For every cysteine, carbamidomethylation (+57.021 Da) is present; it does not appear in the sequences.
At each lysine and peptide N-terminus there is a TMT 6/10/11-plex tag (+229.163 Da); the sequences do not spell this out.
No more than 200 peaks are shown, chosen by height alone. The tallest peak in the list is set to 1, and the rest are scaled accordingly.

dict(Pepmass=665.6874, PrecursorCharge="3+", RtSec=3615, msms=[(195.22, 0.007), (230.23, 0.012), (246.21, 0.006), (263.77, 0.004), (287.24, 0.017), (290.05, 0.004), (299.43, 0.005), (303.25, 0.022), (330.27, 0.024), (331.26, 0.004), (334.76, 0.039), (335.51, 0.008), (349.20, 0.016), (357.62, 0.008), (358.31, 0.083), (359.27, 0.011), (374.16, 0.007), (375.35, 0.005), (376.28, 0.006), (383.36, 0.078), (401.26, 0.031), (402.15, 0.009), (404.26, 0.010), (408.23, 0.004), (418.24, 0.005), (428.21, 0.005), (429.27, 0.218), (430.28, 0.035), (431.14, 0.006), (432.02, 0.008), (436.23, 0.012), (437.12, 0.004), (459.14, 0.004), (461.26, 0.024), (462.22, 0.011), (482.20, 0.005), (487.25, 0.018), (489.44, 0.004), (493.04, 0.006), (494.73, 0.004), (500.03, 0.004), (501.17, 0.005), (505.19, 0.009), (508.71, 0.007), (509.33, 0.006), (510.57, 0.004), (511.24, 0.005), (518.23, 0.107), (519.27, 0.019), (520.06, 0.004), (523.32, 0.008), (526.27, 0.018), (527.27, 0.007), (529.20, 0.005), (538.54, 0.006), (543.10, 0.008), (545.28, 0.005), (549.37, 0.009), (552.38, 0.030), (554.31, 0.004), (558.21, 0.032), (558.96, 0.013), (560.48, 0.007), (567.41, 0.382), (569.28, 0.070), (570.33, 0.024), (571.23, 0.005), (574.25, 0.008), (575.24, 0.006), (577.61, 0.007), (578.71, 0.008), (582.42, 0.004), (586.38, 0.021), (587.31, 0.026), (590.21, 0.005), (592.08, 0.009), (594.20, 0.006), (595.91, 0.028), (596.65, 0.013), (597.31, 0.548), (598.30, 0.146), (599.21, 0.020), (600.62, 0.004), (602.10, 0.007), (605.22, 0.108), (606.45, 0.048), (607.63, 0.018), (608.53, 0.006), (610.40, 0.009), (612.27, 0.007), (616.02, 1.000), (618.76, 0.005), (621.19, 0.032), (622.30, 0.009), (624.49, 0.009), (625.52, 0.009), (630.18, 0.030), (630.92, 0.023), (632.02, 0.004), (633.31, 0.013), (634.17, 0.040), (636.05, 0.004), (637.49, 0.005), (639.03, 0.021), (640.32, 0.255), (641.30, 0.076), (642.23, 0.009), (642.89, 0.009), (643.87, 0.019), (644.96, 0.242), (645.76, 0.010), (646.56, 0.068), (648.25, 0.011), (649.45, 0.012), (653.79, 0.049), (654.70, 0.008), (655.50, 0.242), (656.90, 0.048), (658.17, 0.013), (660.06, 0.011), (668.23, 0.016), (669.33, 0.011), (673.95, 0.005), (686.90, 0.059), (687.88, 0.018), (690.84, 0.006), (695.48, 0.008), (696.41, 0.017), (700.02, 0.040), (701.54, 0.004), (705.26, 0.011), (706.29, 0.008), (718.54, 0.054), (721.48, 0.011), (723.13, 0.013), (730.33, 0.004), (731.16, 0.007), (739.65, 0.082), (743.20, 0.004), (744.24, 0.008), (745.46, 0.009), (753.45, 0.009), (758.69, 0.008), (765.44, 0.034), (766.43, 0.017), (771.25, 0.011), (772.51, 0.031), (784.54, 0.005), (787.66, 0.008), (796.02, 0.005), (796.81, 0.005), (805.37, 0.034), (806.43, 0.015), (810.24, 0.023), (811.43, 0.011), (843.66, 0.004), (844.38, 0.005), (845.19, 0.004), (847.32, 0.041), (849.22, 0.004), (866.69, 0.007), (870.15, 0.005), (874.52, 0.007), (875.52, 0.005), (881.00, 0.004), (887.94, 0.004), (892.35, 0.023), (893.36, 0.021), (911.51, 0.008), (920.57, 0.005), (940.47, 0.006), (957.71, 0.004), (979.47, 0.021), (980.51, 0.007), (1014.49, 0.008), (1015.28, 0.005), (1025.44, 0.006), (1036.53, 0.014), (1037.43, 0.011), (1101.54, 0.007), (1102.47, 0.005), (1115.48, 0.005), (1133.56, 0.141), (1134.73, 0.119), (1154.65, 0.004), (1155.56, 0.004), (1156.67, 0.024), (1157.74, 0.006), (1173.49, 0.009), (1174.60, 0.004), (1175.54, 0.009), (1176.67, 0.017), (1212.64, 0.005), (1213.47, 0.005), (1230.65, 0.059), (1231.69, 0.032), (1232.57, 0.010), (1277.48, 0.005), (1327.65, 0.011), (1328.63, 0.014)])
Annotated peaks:
616.02,y14^2
597.31,b5
567.41,y13^2
640.32,a6
655.50,y15-18^2
429.27,b3
598.30,b5 iso1
1133.56,y13
1134.73,y13 iso1
605.22,y7
518.23,y6
358.31,b2
739.65,b15^2
686.90,b14-18^2
1230.65,y14
700.02,y16^2
430.28,b3 iso1
765.44,b7
805.37,y9
1231.69,y14 iso1
401.26,a3
552.38,b11^2
595.91,b12^2
461.26,y5
330.27,a2
892.35,y10
979.47,y11
519.27,y6 iso1
766.43,b7 iso1
806.43,y9 iso1
359.27,b2 iso1
980.51,y11 iso1
Best match: GAAPAAPPPGSSSISGGTGAR
Estimated probability: 99%
Alternative assignments: none found
PTMs: only the fixed ones; Chemical formula: C81[13C]4H140N25[15N]O29; Monoisotopic mass: 1994.0384 Da; Error: +1.0 ppm; Intensity explained: 63%; Bond coverage: 11 of 20; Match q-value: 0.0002; From protein: Rhomboid family protein (PAPYR_897, A0ABQ8UV05); Position in protein: 285-305; Neutral mass: 1994.040 Da

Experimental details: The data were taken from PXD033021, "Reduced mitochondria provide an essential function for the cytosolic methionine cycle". Sampled organism(s): Paratrimastix pyriformis. Sample conditions: material: cells; tmt channels: differential centrifugation subcellular fractions (LOPIT). Digestion protease: trypsin. Fragment spectra were generated by CID and measured on Orbitrap Fusion. Low-resolution MS/MS; allow 0.5 m/z on fragment masses.